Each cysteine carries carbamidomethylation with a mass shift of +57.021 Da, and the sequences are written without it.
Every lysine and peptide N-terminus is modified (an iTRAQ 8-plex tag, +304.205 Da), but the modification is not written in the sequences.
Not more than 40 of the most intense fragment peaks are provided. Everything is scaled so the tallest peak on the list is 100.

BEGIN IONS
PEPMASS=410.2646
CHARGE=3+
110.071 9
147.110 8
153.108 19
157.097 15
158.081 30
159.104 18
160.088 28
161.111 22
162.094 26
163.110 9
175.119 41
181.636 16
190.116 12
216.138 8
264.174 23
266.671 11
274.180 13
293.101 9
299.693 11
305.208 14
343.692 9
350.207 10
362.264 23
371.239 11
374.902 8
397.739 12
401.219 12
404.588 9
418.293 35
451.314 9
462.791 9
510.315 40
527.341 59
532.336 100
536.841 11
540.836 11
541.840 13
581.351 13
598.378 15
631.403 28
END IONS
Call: LNVAPVRR
Confidence: 99%
Close rivals: nothing close
PTMs: only the fixed ones
Theoretical neutral mass: 1227.7718 Da
Matched intensity: 49%
Bond coverage: 5 of 7
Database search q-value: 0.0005
Protein: Small ribosomal subunit protein uS5 (PTTT1_LOCUS50395, A0A8J9TYP1)
Location: 145-152
Organism: Phaeodactylum tricornutum
Residues the ladder does not order: P5-R7
Assigned peaks: 175.119 = y1, 264.174 = y4++, 299.693 = y5++, 397.739 = y7-NH3++, 404.588 = precursor-NH3+++, 418.293 = b1, 510.315 = y4-NH3, 527.341 = y4, 532.336 = b2, 581.351 = y5-NH3, 598.378 = y5, 631.403 = b3

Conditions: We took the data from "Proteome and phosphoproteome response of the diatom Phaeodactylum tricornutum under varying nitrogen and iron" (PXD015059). Sample organism: Phaeodactylum tricornutum. The sample: material: cells. Digestion: trypsin. Spectra were acquired on LTQ Orbitrap Velos.